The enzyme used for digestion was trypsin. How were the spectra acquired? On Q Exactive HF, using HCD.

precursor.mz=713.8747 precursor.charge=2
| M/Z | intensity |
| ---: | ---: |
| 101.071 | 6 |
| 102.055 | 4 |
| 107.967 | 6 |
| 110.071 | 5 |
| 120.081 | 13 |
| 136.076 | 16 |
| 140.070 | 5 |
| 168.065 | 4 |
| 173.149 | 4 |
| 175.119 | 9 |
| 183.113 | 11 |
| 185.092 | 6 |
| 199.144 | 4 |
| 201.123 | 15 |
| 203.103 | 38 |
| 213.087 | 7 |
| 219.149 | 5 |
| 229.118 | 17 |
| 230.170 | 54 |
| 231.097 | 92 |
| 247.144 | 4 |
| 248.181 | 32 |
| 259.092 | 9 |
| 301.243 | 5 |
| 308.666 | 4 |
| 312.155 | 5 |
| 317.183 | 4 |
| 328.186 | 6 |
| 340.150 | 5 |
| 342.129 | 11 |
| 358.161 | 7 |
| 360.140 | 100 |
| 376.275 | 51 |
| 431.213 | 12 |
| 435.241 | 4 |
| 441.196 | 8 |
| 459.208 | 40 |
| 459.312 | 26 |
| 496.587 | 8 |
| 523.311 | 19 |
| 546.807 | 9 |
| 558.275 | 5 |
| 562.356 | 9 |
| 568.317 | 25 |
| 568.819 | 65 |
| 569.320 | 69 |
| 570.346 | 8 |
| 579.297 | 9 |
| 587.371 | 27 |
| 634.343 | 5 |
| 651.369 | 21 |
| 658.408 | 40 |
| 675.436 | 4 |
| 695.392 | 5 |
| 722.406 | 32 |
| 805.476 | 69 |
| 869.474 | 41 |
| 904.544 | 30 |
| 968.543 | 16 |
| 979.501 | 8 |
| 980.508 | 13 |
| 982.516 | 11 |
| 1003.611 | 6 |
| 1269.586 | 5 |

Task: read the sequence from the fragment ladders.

For the precursor at m/z 713.8747 in charge state 2+, the neutral mass is 1425.735 Da.

The y ladder begins at 19.018 (water plus a proton) and is read from the C-terminus:
y1 376.275: +357.257 = K(+229.16)
y2 523.311: +147.036 = M(+15.99)
y3 651.369: +128.058 = Q
y4 722.406: +71.037 = A
y5 869.474: +147.068 = F
y6 968.543: +99.069 = V
Taking the last y ion from MH+ leaves 458.20 = a stretch that the mass alone does not identify

b series read N-terminus first; origin at a proton (1.007):
b2 231.097: +230.090 = tentatively E + T, or M + V, order unknown
b3 360.140: +129.043 = E
b4 459.208: +99.068 = V
b5 558.275: +99.067 = V

Together the steps give (230.090 Da)EVVFAQM(+15.99)K(+229.16), with each open stretch written as its mass.

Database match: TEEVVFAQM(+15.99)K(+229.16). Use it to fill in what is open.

TE accounts for the 230.090 gap (calc. 230.090).
Its calculated mass is 1425.738 Da, and the precursor gives 1425.735.

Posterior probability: 0.99
Annotated peaks: y1 +K(+229.16) (376.275), y2 +M(+15.99) (523.311), y3 +Q (651.369), y4 +A (722.406), y5 +F (869.474), y5²⁺ (435.241), y6 +V (968.543), b2 +TE (231.097), b3 +E (360.140), b4 +V (459.208), b5 +V (558.275), y2-CH4SO (459.312), y3-CH4SO (587.371), y3-NH3 (634.343), y4-CH4SO (658.408), y5-CH4SO (805.476), y6-CH4SO (904.544), y7-CH4SO (1003.611), b2-H2O (213.087), b3-H2O (342.129), b4-H2O (441.196), a2 (203.103), a4 (431.213), internal VV (199.144), internal EV-CO (201.123), internal VF-CO (219.149), internal EV (229.118), internal VF (247.144), internal EE (259.092), internal EVV (328.186), internal EEV-H2O (340.150), internal EEV (358.161), imm. Q (101.071), imm. E (102.055), imm. F (120.081), intact tag (230.170)